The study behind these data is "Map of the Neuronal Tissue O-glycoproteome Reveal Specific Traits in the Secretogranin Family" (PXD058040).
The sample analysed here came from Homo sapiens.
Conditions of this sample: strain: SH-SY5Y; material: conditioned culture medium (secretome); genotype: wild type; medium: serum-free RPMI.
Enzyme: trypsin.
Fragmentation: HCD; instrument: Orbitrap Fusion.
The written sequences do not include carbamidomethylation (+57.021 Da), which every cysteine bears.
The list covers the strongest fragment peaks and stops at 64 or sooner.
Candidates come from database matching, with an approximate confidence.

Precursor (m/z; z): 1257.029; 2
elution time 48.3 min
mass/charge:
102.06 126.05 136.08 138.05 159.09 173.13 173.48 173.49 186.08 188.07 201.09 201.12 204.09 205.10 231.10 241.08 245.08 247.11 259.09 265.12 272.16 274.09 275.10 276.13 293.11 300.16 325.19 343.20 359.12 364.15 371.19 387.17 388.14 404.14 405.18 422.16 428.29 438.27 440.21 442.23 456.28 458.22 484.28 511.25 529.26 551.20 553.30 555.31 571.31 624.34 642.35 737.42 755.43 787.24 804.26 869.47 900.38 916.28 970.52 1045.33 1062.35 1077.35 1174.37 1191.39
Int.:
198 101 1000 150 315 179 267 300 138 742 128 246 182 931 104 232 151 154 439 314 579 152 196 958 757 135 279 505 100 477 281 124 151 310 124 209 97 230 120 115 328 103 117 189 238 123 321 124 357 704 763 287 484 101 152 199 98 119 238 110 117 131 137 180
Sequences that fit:
1. SLAALDALNTDDENDEEEYEAW (high)
Modified residues: none
Elemental formula: C106H153N25O46
Monoisotopic mass: 2512.0402 Da
Explained intensity: 76%
Bond coverage: 12 of 21
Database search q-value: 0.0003
Source protein: Microfibrillar-associated protein 1 (MFAP1, P55081)
Taxon: Homo sapiens
Observed mass: 2512.043 Da
Peak identities:
102.06 → imm E
136.08 → imm Y
159.09 → imm W
173.13 → a(2)
201.09 → int(EA)
201.12 → b(2)
205.10 → y(1)
231.10 → int(EE-CO)
241.08 → int(EE-H2O)
245.08 → int(DE)
259.09 → int(EE)
265.12 → int(EY-CO)
272.16 → b(3)
275.10 → int(EY-H2O)
276.13 → y(2)
293.11 → int(EY)
300.16 → int(ALD)
325.19 → b(4)-H2O
343.20 → b(4)
359.12 → int(DEN)
364.15 → int(YEA)
371.19 → int(AALD)
387.17 → y(3)-H2O
388.14 → int(EEE)
404.14 → int(EEY-H2O)
405.18 → y(3)
422.16 → int(EEY)
428.29 → a(5)
438.27 → b(5)-H2O
456.28 → b(5)
551.20 → int(EEEY)
553.30 → b(6)-H2O
571.31 → b(6)
624.34 → b(7)-H2O
642.35 → b(7)
737.42 → b(8)-H2O
755.43 → b(8)
869.47 → b(9)
970.52 → b(10)